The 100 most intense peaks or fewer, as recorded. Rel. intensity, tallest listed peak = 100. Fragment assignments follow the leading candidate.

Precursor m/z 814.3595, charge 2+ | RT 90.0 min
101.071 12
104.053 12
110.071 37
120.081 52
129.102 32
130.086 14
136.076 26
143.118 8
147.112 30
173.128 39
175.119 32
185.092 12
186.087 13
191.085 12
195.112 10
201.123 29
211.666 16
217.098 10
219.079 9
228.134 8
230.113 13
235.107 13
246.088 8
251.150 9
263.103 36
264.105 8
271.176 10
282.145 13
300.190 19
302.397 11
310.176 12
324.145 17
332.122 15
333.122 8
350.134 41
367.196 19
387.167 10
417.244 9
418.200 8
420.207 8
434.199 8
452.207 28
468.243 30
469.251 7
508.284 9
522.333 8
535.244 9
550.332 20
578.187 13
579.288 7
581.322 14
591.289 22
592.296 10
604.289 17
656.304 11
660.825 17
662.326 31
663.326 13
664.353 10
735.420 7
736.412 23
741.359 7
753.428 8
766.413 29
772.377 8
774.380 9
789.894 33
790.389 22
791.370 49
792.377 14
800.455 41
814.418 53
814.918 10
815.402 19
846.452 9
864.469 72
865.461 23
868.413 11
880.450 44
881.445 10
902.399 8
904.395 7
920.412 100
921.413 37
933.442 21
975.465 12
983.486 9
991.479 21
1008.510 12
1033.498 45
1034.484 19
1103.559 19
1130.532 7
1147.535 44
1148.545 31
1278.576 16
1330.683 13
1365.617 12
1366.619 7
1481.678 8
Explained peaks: 175.12 y1, 417.24 y3, 591.29 y4, 662.33 y5, 791.37 y6, 920.41 y7, 1033.50 y8, 1147.54 y9, 1278.58 y10, 1365.62 y11, 263.10 b2, 350.13 b3, 902.40 y7-H2O, 332.12 b3-H2O, 578.19 b5-NH3, 235.11 a2, 333.12 internal SMN, 104.05 immonium M, 120.08 immonium F, 264.11 b2 13C, 592.30 y4 13C, 663.33 y5 13C, 792.38 y6 13C, 921.41 y7 13C, 1034.48 y8 13C, 1148.55 y9 13C, 1366.62 y11 13C
Top hit: FDSMNLEEAC[+71.0371]LER
Probability correct: 90%
Calculated monoisotopic mass: 1626.7018 Da
Precursor error: +1.6 ppm
Intensity explained: 36%
Cleavages seen: 10 of 12
Observed mass: 1626.704 Da
Order taken from the database: F1-D2, L11-E12

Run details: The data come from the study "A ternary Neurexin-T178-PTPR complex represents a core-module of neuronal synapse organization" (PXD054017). Species listed for the study: Mus musculus and Rattus norvegicus. Digestion: trypsin. Peptide fragmentation: HCD.